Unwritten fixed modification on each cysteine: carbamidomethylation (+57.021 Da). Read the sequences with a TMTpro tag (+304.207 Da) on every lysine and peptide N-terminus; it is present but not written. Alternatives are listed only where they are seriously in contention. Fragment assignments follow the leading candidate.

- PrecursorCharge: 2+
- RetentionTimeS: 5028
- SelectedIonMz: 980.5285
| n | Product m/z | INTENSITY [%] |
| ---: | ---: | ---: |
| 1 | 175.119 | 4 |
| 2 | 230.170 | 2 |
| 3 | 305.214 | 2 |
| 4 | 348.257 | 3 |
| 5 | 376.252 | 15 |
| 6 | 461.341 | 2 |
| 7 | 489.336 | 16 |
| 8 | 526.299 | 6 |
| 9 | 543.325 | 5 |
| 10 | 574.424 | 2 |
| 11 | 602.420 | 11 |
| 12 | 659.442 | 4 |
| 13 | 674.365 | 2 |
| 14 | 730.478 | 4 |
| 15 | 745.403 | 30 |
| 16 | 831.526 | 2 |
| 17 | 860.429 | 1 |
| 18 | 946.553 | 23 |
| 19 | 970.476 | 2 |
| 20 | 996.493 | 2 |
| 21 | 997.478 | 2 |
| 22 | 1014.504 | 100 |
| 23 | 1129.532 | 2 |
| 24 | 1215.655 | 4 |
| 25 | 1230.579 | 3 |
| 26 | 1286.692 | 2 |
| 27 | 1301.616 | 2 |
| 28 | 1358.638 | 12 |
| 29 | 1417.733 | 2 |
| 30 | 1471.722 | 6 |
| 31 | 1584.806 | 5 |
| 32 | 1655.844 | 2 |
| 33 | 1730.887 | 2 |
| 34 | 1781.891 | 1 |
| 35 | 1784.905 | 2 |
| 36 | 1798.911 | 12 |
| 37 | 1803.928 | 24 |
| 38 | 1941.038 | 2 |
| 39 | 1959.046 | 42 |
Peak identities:
* 175.119 = y1
* 305.214 = intact tag
* 348.257 = a1
* 376.252 = b1
* 461.341 = a2
* 489.336 = b2
* 526.299 = y5-17
* 543.325 = y5
* 574.424 = a3
* 602.420 = b3
* 659.442 = b4
* 674.365 = y6
* 730.478 = b5
* 745.403 = y7
* 831.526 = b6
* 860.429 = y8
* 946.553 = b7
* 996.493 = y10-18
* 997.478 = y10-17
* 1014.504 = y10
* 1129.532 = y11
* 1215.655 = b10
* 1230.579 = y12
* 1286.692 = b11
* 1301.616 = y13
* 1358.638 = y14
* 1417.733 = b12
* 1471.722 = y15
* 1584.806 = y16
Plausible peptides:
  ALIGATDPGDAMPGTIR (99%)
PTMs: only the fixed ones
Formula: C78[13C]7H143N21[15N]2O27S
Error: +0.2 ppm
Intensity explained: 75%
Bond coverage: 12 of 16
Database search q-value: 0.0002
Protein: Nucleoside diphosphate kinase (Nme3, A6HCY6)
Residues: 106-122
Species: Rattus norvegicus
Order taken from the database: P8-G9, P13-I16

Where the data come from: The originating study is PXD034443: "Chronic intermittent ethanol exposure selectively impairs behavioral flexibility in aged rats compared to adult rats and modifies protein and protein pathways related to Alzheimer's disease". The analysed material came from Rattus norvegicus. Digested with trypsin. Data acquired on Q Exactive HF.